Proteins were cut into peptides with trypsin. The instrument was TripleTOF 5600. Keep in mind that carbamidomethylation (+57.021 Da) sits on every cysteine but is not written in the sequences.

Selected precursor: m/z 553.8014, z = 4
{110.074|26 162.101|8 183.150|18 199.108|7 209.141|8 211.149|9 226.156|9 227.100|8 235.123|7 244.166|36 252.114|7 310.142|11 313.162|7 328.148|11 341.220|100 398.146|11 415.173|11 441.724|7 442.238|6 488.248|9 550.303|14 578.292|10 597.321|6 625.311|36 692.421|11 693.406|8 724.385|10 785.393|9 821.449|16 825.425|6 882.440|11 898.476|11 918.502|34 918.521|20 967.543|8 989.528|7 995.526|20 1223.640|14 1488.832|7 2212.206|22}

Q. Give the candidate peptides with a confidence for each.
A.
#1 PIYNHVTGLLDAPETIHPPK (confidence 0.99)

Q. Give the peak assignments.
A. y2 (244.17), y3 (341.22), y6 (692.42), y7 (821.45), y8 (918.50), y9 (989.53), y14 (1488.83), b4 (488.25), b5 (625.31), b5^2+ (313.16), b6 (724.39), b7 (825.43), b8 (882.44), b8^2+ (441.72), b9 (995.53), b11 (1223.64), y2-H2O (226.16), a2 (183.15), internal-PE-CO (199.11), internal-PE (227.10), internal-PET-H2O (310.14), internal-PET (328.15), internal-YNH (415.17), internal-PETIH (578.29), immonium H (110.07)

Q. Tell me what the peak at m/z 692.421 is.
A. You are looking at y6 at m/z 692.421, which corresponds to the last 6 residues (TIHPPK), charge 1+.

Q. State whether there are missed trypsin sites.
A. There are none.

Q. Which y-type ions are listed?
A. y2, y3, y6, y7, y8, y9 and y14.

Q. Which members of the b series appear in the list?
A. b4, b5, b6, b7, b8, b9 and b11.